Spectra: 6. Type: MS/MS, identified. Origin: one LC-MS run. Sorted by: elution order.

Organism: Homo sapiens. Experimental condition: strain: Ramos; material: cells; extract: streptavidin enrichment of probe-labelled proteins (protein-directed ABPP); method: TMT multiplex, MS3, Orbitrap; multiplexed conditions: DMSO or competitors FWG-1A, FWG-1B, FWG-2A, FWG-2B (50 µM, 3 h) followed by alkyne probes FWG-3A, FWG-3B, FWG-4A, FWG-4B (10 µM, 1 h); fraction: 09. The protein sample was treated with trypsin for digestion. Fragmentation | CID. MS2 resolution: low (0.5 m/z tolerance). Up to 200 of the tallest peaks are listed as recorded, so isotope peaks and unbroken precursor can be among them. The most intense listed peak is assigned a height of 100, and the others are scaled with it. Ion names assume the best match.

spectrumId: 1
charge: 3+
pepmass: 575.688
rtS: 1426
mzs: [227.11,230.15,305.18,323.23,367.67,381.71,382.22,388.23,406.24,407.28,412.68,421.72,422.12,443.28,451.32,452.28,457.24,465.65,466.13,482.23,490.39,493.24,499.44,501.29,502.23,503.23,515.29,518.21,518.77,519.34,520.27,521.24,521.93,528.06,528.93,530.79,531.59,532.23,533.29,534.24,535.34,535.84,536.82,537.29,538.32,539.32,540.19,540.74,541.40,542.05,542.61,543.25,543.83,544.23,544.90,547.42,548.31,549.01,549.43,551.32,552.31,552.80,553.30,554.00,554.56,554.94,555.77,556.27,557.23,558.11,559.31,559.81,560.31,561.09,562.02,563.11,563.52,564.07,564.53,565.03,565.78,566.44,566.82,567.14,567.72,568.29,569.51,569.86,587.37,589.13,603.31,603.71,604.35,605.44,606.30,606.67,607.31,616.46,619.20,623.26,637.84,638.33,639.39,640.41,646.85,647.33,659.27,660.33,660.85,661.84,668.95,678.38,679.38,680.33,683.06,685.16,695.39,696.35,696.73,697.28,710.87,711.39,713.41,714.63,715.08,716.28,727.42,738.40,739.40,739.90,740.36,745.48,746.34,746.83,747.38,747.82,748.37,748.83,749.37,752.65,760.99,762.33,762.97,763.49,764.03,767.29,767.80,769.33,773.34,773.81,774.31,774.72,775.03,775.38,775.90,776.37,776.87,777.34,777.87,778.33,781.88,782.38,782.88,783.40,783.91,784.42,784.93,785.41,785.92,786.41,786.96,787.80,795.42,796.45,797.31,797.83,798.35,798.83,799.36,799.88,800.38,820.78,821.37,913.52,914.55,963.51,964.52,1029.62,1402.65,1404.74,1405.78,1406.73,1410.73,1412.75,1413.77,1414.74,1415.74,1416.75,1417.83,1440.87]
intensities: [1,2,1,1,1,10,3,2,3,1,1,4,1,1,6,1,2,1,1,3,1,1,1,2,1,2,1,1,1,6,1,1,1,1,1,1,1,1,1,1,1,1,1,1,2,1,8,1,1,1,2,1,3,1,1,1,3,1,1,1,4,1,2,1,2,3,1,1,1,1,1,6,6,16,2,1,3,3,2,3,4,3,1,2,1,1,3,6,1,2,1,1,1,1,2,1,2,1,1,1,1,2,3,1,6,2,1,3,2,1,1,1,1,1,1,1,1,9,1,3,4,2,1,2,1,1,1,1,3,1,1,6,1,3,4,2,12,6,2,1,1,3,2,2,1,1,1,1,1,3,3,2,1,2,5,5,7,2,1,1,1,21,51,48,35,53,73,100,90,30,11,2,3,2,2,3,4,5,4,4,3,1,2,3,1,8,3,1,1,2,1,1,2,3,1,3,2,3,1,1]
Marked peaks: y1 +K(+304.21) (451.32); y2 +T (552.31); y3 +S (639.39); y4 +G (696.35); y5 +V (795.42); y7 +PA (963.51); y7^2 (482.23); y8^2 +R (560.31); y10^2 +IS (660.33); b1 +(+304.21)-T (406.24); b2 +I (519.34); b3 +S (606.30); b4 +R (762.33); b4^2 (381.71); b8^2 (543.83); b1 13C (407.28); y1 13C (452.28); b2 13C (520.27); y3 13C (640.41); y5 13C (796.45); y7 13C (964.52)
Best match: (+304.21)-TISRPAVGSTK(+304.21)
Confidence in the match: 0.90
Molecular formula: C63[13C]14H135N17[15N]4O22; Share of listed intensity explained: 8%; Precursor neutral mass: 1724.042 Da

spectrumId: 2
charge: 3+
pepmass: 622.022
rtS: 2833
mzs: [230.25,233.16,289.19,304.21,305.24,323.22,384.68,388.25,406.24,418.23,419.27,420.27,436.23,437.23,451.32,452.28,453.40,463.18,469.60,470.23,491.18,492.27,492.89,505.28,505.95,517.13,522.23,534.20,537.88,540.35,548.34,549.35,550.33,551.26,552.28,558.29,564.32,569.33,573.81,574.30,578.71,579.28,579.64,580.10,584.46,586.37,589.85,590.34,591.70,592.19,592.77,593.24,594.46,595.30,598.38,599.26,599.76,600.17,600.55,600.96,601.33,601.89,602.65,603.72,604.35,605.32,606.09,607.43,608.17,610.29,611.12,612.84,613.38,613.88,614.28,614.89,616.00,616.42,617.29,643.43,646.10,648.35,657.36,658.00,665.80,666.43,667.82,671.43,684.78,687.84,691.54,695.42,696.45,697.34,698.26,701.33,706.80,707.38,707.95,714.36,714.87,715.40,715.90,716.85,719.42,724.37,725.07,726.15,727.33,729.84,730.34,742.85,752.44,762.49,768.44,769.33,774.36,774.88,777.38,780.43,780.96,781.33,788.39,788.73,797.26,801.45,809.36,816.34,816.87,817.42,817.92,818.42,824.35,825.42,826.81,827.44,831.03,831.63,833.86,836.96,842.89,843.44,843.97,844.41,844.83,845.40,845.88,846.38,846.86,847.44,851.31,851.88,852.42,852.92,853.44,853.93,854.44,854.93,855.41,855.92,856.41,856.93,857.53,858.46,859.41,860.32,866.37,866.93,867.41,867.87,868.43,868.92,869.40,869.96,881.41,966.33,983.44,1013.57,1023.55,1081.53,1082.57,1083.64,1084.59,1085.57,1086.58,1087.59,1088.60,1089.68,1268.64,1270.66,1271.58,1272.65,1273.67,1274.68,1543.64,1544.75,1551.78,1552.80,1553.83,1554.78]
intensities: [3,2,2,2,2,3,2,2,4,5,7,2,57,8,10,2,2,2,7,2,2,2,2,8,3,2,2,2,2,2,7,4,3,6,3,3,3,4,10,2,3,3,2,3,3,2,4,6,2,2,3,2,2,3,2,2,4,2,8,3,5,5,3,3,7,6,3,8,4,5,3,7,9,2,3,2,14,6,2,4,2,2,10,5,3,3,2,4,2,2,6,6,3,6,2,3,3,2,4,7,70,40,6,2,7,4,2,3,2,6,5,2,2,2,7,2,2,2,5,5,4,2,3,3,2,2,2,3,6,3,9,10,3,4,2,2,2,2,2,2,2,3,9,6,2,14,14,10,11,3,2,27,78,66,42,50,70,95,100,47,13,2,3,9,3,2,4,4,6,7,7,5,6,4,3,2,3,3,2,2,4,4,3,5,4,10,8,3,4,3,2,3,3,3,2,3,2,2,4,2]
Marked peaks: y3 +FNR (436.23); b1 +(+304.21)-T (406.24); b2 +Y (569.33); b3 +Q (697.34); b4 +A (768.44); b6^2 +IK(+304.21) (657.36); b7^2 +D (714.87); b9^2 +FN (845.88); prec-18^3 (616.00); y3 13C (437.23); b3 13C (698.26); b4 13C (769.33)
Best match: (+304.21)-TYQAIK(+304.21)DFNR
Confidence in the match: 0.90
Molecular formula: C72[13C]14H136N18[15N]4O23; Share of listed intensity explained: 13%; Precursor neutral mass: 1863.044 Da

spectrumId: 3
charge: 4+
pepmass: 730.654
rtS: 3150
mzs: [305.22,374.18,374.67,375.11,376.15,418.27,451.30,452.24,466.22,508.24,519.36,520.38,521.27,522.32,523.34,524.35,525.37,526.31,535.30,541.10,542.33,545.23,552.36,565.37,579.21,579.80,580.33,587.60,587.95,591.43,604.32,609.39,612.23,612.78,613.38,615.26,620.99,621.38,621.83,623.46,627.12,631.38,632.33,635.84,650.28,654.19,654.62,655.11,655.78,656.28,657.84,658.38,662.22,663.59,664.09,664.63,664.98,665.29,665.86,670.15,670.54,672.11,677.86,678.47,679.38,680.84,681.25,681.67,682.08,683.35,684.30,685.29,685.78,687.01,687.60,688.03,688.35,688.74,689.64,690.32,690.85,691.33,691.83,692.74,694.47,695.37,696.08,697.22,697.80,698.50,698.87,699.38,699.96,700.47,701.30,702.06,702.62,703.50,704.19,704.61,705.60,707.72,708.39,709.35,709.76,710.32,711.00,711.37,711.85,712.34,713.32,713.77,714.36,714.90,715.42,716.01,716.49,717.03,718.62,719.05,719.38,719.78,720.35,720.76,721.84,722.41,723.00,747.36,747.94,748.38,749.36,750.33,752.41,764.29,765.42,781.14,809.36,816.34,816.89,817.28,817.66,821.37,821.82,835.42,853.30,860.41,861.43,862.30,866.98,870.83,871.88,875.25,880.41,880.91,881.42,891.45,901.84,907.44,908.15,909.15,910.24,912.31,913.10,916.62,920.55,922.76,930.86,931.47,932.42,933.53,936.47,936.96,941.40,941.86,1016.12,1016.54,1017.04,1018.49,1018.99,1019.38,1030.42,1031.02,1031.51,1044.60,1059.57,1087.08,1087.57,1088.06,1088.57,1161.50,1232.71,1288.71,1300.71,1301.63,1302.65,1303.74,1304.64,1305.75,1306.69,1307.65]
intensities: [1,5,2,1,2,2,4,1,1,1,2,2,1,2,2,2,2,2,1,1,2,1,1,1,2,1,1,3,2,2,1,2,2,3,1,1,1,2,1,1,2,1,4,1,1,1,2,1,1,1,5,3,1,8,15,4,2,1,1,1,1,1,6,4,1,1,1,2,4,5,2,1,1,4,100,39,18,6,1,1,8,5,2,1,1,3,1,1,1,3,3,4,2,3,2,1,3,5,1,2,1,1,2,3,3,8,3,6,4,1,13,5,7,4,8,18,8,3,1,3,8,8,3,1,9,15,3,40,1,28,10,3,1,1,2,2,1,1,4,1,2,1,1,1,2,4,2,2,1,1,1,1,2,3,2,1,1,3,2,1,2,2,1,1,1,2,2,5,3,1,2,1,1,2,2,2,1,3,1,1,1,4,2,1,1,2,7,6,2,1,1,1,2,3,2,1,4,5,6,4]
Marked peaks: y5 (579.21); y7 +PA (747.36); y8 +I (860.41); y9 +A (931.47); y17^3 (710.32); b12^3 (664.09); b13^3 +A (687.60); y8 13C (861.43); y9 13C (932.42)
Best match: (+304.21)-HGYEK(+304.21)PTPIQTQAIPAIM(+15.99)SGR
Confidence in the match: 0.99
Molecular formula: C117[13C]14H213N31[15N]4O37S; Share of listed intensity explained: 24%; Precursor neutral mass: 2918.587 Da

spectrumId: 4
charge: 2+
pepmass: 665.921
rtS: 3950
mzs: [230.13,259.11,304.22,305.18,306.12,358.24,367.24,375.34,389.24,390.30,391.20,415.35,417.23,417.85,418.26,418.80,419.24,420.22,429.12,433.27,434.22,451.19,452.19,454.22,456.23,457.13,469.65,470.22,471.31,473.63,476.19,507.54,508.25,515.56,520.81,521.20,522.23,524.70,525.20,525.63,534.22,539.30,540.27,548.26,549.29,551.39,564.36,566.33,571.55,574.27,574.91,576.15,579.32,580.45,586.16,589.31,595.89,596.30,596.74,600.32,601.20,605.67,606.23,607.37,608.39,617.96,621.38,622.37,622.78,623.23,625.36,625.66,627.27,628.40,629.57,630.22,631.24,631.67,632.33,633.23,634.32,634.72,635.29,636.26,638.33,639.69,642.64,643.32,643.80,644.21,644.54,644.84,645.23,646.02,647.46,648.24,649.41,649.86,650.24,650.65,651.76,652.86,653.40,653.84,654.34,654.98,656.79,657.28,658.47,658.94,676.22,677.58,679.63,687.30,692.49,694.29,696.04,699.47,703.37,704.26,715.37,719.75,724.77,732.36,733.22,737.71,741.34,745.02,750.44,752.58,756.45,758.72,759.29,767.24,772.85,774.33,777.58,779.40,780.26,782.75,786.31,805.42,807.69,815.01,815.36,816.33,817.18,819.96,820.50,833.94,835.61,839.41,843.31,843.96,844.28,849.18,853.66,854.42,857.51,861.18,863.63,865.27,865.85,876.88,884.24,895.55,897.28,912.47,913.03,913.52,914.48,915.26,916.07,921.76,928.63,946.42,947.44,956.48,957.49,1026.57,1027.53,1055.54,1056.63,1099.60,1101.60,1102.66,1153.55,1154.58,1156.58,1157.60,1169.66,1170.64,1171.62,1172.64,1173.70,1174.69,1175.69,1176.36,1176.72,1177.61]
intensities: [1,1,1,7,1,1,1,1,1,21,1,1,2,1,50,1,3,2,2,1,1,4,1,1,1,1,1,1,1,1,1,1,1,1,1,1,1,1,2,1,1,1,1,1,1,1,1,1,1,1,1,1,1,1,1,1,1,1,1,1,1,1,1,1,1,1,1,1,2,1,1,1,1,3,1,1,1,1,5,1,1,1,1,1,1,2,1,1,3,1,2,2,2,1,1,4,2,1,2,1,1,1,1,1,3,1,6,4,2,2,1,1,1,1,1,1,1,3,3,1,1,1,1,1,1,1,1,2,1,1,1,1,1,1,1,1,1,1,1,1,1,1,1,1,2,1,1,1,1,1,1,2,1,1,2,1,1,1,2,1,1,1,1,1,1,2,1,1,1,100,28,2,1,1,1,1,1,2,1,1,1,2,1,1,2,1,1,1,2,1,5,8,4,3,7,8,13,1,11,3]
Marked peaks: y6 (632.33); y7 +A (703.37); y9 +PI (913.52); b1 +(+304.21)-I (418.26); b3 +PI (628.40); b4 +A (699.47); a1 (390.30); prec-18^2 (656.79); b3 13C (629.57); y6 13C (633.23); y7 13C (704.26); y9 13C (914.48)
Best match: (+304.21)-IPIAGTVVTR
Confidence in the match: 0.99
Molecular formula: C54[13C]7H108N14[15N]2O16; Share of listed intensity explained: 46%; Precursor neutral mass: 1329.827 Da

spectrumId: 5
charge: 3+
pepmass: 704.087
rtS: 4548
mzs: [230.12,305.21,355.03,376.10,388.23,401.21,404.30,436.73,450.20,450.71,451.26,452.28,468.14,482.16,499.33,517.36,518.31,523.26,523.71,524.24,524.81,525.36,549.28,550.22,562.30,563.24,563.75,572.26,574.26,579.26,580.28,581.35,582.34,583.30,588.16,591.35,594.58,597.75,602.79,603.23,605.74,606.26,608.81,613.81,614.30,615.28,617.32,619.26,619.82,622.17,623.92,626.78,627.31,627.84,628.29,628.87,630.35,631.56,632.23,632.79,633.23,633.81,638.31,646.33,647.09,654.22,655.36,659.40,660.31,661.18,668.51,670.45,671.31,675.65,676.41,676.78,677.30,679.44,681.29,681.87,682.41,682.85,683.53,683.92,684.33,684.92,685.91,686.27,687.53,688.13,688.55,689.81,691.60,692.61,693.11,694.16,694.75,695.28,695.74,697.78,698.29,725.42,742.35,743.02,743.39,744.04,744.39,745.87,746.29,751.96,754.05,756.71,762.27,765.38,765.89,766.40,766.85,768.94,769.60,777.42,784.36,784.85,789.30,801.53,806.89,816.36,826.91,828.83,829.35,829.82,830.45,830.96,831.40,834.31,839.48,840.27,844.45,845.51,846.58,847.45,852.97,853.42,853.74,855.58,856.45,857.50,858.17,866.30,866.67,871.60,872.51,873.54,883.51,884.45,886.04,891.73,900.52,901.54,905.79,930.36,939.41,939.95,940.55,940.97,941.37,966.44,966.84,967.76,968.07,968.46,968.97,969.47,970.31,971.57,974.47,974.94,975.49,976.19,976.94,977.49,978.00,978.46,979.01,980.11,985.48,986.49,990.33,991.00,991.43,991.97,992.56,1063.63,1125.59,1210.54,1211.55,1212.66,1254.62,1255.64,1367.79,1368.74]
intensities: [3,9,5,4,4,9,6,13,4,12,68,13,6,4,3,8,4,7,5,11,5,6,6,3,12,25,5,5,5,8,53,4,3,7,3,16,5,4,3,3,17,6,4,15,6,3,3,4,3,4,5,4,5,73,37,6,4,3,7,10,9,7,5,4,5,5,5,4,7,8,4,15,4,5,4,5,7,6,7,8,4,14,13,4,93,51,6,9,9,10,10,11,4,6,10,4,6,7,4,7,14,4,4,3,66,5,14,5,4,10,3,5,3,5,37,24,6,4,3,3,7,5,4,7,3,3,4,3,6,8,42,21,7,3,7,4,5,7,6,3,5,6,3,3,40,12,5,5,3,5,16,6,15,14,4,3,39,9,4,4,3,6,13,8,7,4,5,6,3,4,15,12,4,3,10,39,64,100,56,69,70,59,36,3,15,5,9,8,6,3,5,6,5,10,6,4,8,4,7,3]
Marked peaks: y1 +K(+304.21) (451.26); y2 +E (580.28); y3 +Y (743.39); y4 +L (856.45); y5 +E (985.48); y7 +PQ (1210.54); y7^2 (605.74); b2 +(+304.21)-RI (574.26); b3 +L (687.53); b4 +N (801.53); b4^2 (401.21); b5 +V (900.52); b5^2 (450.71); b7 +PQ (1125.59); b8 +E (1254.62); b8^2 (627.84); b9 +L (1367.79); b9^2 (684.33); b10^2 +Y (765.89); b11^2 +E (830.45); y2-18 (562.30); b3-17 (670.45); b5-17 (883.51); a3 (659.40); a5 (872.51); y2-17 or b7^2 (563.24); prec-18^3 (698.29); y1 13C (452.28); y2 13C (581.35); b3-17 13C (671.31); y4 13C (857.50); b5 13C (901.54); y5 13C (986.49); y7 13C (1211.55); b8 13C (1255.64); b9 13C (1368.74)
Best match: (+304.21)-RILNVPQELYEK(+304.21)
Confidence in the match: 0.99
Molecular formula: C84[13C]14H162N20[15N]4O26; Share of listed intensity explained: 34%; Precursor neutral mass: 2109.239 Da

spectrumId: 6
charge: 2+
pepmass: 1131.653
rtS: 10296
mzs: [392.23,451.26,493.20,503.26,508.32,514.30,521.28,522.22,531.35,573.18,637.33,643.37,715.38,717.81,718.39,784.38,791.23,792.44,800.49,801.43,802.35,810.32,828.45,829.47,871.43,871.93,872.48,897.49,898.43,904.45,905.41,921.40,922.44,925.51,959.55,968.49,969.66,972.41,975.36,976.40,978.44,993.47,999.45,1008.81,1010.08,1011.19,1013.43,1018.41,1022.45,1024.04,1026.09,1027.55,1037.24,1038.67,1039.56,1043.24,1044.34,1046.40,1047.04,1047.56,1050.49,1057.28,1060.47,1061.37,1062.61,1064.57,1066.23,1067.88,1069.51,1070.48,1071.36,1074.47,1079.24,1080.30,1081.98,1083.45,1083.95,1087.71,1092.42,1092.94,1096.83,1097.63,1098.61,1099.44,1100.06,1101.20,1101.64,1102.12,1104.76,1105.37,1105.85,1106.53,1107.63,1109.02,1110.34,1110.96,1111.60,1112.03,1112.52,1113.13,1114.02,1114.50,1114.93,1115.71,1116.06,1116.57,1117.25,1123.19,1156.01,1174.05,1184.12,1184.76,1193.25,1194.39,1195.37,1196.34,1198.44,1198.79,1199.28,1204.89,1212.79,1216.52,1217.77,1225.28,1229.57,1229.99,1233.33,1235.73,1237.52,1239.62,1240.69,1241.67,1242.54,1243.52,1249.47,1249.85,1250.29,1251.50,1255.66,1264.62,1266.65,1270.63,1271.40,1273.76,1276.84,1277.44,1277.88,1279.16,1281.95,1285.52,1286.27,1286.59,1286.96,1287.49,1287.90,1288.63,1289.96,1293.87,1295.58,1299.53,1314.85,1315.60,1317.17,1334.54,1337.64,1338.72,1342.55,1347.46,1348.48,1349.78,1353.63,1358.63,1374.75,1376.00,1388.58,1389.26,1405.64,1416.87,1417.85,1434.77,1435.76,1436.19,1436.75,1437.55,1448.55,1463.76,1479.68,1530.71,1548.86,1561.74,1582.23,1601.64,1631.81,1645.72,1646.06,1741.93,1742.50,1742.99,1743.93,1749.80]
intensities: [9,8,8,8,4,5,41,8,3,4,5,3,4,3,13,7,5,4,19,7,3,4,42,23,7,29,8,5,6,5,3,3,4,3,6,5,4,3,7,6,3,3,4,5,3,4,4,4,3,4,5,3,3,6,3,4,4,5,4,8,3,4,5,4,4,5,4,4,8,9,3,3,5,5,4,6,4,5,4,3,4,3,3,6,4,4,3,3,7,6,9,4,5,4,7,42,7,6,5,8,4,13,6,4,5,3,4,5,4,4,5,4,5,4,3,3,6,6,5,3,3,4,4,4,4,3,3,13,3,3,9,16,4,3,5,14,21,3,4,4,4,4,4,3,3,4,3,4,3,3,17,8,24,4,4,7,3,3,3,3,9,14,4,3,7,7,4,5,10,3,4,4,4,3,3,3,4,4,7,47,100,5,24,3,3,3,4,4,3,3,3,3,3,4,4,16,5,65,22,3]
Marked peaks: y4 (514.30); y5 +E (643.37); y11 (1240.69); y13 +PP (1434.77); y13^2 (718.39); y16 +PPL (1741.93); y16^2 (871.93); b1 +(+304.21)-S (392.23); b2 +E (521.28); b4 +PP (715.38); b5 +L (828.45); b6 +P (925.51); b10 (1264.62); b2-18 (503.26); a5 (800.49); a6 (897.49); b2 13C (522.22); b5 13C (829.47)
Best match: (+304.21)-SEPPLPPGGQELLELLLR
Confidence in the match: 0.90
Molecular formula: C97[13C]7H173N23[15N]2O30; Share of listed intensity explained: 20%; Precursor neutral mass: 2261.291 Da